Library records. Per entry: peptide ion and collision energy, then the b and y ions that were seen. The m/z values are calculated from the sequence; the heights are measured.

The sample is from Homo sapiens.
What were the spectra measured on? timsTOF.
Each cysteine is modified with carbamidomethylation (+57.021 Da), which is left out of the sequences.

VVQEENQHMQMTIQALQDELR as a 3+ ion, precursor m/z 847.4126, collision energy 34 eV
288.203/45 [y2], 327.203/82 [b3], 330.669/100 [y5^2], 456.245/20 [b4], 486.759/46 [y8^2], 532.273/78 [y4], 543.301/60 [y9^2], 593.825/86 [y10^2],
612.277/89 [b10^2], 660.331/80 [y5], 677.798/74 [b11^2], 699.331/46 [b6], 728.321/55 [b12^2], 773.415/47 [y6], 784.863/60 [b13^2], 827.389/74 [b7],
844.452/42 [y7], 848.893/67 [b14^2], 857.424/61 [y14^2], 884.411/46 [b15^2], 940.953/59 [b16^2], 964.448/69 [b8], 972.511/90 [y8], 1004.983/75 [b17^2],
1042.996/20 [y17^2], 1085.595/29 [y9], 1095.489/39 [b9], 1107.518/52 [y18^2], 1127.017/63 [b19^2], 1171.547/80 [y19^2], 1183.559/60 [b20^2], 1186.643/44 [y10],
1223.547/77 [b10], 1317.683/18 [y11], 1354.588/25 [b11]

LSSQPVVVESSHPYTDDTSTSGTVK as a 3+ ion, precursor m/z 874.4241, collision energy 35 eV
416.214/68 [b4], 780.410/33 [y8], 1055.003/100 [y20^2], 1103.529/63 [y21^2], 1167.558/64 [y22^2], 1211.074/57 [y23^2], 1254.590/68 [y24^2]

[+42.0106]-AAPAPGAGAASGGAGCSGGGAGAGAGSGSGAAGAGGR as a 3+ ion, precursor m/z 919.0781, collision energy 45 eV
282.145/48 [b3], 289.162/62 [y3], 353.182/44 [b4], 417.220/52 [y5], 424.204/83 [y11^2], 452.715/100 [y12^2], 488.258/51 [y6], 507.256/73 [b6],
516.745/71 [y14^2], 552.263/58 [y15^2], 559.295/31 [y7], 578.293/37 [b7], 616.292/92 [y17^2], 616.316/50 [y8], 635.315/48 [b8], 673.314/20 [y19^2],
706.352/42 [b9], 760.370/26 [y10], 847.402/18 [y11], 853.867/54 [y23^2], 904.423/35 [y12], 946.407/80 [y26^2], 975.460/41 [y13], 989.923/53 [y27^2],
1025.441/49 [y28^2], 1032.482/54 [y14], 1089.470/14 [y30^2], 1103.519/57 [y15], 1160.540/39 [y16], 1202.026/59 [y33^2], 1345.620/25 [y19], 1402.642/24 [y20],
1489.674/27 [y21]

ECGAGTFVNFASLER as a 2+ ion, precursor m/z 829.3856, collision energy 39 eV
290.081/62 [b2], 304.162/62 [y2], 347.102/39 [b3], 417.246/70 [y3], 418.139/65 [b4], 475.161/50 [b5], 504.278/65 [y4], 575.315/30 [y5],
576.208/50 [b6], 722.383/33 [y6], 723.277/52 [b7], 822.345/43 [b8], 836.426/100 [y7], 935.495/63 [y8], 1082.563/70 [y9], 1154.494/83 [b11],
1183.611/31 [y10], 1240.632/49 [y11], 1311.669/24 [y12], 1368.691/61 [y13]